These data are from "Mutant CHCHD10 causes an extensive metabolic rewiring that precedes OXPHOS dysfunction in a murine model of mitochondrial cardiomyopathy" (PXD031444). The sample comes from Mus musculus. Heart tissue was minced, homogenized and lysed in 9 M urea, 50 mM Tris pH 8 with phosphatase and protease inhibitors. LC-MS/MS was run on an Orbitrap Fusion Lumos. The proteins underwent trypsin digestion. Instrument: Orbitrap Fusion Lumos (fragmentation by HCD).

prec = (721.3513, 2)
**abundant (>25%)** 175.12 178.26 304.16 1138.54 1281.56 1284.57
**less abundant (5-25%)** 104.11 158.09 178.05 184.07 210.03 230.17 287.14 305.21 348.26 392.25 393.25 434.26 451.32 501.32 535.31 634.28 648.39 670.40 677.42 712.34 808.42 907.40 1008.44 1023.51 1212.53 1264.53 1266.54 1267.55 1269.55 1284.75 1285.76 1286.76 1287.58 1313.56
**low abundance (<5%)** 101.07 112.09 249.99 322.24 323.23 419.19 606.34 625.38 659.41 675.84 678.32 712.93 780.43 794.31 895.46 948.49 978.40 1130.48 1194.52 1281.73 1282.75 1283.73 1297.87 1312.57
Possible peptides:
* [TMTpro]-ETIC[Carbamidomethyl]SQDER, probability 99%
Modifications: a TMTpro tag on the N-terminus and carbamidomethylation on C4; Theoretical neutral mass: 1440.6839 Da; Explained intensity: 42%; Bonds covered: 8 of 8; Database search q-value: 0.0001; Taxon: Mus musculus; Precursor neutral mass: 1440.688 Da
Assigned peaks: 101.07 = Q immonium, 112.09 = R-NH3 immonium, 158.09 = y1-NH3, 175.12 = y1, 287.14 = y2-NH3, 304.16 = y2, 305.21 = whole tag, 419.19 = y3, 434.26 = b1, 535.31 = b2, 634.28 = y5, 648.39 = b3, 712.34 = p-H2O²⁺, 780.43 = a4, 794.31 = y6, 808.42 = b4, 895.46 = b5, 907.40 = y7, 1008.44 = y8, 1023.51 = b6, 1138.54 = b7